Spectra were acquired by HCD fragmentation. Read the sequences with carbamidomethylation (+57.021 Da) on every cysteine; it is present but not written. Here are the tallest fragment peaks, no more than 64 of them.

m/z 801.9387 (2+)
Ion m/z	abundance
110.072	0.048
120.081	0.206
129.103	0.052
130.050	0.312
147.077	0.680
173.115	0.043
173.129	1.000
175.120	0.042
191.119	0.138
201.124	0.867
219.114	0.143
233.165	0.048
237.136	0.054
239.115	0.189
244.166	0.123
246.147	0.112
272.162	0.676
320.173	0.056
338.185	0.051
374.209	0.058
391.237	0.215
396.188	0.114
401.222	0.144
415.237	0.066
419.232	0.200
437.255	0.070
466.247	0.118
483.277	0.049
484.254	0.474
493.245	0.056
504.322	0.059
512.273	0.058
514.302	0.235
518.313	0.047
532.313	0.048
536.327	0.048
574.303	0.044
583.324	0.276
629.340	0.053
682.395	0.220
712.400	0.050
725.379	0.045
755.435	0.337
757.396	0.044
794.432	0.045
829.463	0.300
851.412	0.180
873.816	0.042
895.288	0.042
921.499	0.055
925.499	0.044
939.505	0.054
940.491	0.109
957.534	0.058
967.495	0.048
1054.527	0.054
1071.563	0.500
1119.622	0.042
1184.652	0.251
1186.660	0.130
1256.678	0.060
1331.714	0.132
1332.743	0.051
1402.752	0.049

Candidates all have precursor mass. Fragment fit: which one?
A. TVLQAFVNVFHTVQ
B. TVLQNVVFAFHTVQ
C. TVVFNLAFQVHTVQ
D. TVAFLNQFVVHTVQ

The answer is D. Matches among the b and y ions: 7 for A, 7 for B, 8 for C and 19 for D.

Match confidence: very strong
Ions assigned: 110.072 immonium H | 120.081 immonium F | 130.050 y1-NH3+ | 147.077 y1+ | 173.129 a2+ | 191.119 internal-AF-CO | 201.124 b2+ | 219.114 internal-AF | 237.136 internal-VH | 239.115 internal-HT | 244.166 a3+ | 246.147 y2+ | 272.162 b3+ | 320.173 internal-VHT-H2O | 338.185 internal-VHT | 391.237 a4+ | 401.222 b4-H2O+ | 415.237 y7++ | 419.232 b4+ | 437.255 internal-VVHT | 466.247 y4-H2O+ | 483.277 internal-FVVH | 484.254 y4+ | 504.322 a5+ | 514.302 b5-H2O+ | 532.313 b5+ | 583.324 y5+ | 629.340 b6-NH3+ | 682.395 y6+ | 757.396 b7-NH3+ | 829.463 y7+ | 921.499 b8+ | 939.505 y8-H2O+ | 940.491 y8-NH3+ | 957.534 y8+ | 1054.527 y9-NH3+ | 1071.563 y9+ | 1119.622 b10+ | 1184.652 y10+ | 1256.678 b11+ | 1331.714 y11+ | 1402.752 y12+